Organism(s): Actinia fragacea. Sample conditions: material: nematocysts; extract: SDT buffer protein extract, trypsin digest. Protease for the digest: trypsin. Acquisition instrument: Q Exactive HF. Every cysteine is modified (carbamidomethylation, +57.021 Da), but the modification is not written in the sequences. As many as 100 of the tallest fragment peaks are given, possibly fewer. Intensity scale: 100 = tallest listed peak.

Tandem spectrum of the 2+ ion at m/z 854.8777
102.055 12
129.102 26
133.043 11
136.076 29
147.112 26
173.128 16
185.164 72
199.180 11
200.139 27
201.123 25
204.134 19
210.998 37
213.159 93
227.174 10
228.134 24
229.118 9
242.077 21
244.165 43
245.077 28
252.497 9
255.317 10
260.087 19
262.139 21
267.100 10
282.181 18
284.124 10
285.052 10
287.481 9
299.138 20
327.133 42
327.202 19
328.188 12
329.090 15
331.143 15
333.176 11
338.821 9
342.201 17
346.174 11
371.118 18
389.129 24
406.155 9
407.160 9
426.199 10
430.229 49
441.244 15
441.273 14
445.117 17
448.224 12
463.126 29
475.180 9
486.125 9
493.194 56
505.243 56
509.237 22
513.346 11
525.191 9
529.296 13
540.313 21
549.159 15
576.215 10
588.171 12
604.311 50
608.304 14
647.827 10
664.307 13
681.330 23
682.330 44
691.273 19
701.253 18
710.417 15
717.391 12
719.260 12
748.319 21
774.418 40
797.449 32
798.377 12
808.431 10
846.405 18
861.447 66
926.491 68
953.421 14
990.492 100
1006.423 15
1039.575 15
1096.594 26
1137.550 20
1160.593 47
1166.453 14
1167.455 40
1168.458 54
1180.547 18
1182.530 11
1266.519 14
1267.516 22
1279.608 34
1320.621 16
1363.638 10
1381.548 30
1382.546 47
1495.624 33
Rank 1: GSDECGIESGIVGGM(ox)PK
Posterior probability: 99%
Cleavages seen: 12 of 16
Protein: Cathepsin B-like (LOC116293307, A0A6P8HVF3)
Measured neutral mass: 1707.741 Da
Order taken from the database: G1-D3, G6-I7, G14-M15
Matched peaks: 990.492 y10; 926.491 y10-CH4SO; 861.447 y9; 505.243 y5; 604.311 y6; 1160.593 y12; 244.165 y2; 774.418 y8; 797.449 y9-CH4SO; 1096.594 y12-CH4SO; 129.102 y1-H2O; 147.112 y1; 389.129 b4; 242.077 b3-H2O; 540.313 y6-CH4SO; 327.202 y3-CH4SO; 691.273 a7; 260.087 b3; 371.118 b4-H2O; 701.253 b7-H2O; 1320.621 y13; 441.244 y5-CH4SO; 331.143 int. CGI; 1039.575 y11-CH4SO; 710.417 y8-CH4SO; 549.159 b5; 102.055 imm E; 588.171 b6-H2O; 717.391 y7; 719.260 b7; 448.224 y4; 133.043 imm C(cam)